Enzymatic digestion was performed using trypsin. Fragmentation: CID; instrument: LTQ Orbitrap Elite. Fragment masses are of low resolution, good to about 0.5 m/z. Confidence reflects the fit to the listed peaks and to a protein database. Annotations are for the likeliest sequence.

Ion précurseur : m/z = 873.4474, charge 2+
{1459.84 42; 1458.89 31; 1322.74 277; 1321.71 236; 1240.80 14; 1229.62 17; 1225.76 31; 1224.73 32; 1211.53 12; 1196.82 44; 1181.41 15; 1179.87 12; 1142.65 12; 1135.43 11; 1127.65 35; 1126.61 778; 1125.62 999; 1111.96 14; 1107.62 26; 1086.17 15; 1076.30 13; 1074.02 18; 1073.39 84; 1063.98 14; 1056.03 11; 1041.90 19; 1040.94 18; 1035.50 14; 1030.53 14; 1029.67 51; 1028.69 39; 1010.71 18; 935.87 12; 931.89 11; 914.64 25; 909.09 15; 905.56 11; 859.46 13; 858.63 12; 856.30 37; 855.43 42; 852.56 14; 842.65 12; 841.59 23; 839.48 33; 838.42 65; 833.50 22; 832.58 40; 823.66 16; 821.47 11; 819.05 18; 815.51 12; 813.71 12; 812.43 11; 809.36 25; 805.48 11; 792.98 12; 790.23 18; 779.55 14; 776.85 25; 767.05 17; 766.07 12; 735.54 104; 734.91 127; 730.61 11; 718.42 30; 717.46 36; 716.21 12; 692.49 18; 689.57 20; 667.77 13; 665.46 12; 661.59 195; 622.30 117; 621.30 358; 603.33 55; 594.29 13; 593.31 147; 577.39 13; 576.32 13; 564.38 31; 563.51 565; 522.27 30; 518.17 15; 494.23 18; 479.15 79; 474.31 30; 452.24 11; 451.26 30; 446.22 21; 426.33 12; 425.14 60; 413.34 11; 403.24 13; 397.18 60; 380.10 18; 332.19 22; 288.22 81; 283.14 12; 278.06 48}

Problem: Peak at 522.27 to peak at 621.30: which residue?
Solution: The distance between the peaks is 99.03, which fits the residue mass of valine (V), 99.07.

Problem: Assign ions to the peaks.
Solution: 288.22 (y2); 717.46 (y6); 832.58 (y7); 1028.69 (y9); 1125.62 (y10); 563.51 (y10++); 1224.73 (y11); 1321.71 (y12); 661.59 (y12++); 734.91 (y13++); 278.06 (b3); 425.14 (b4); 522.27 (b5); 621.30 (b6); 1029.67 (b10); 1458.89 (b14); 1107.62 (y10-H2O); 603.33 (b6-H2O); 397.18 (a4); 593.31 (a6); 426.33 (b4 iso1); 622.30 (b6 iso1); 833.50 (y7 iso1); 1030.53 (b10 iso1); 1126.61 (y10 iso1); 1225.76 (y11 iso1)

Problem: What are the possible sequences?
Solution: GGYFPVPPVDSLNDIR
Probability correct: 99%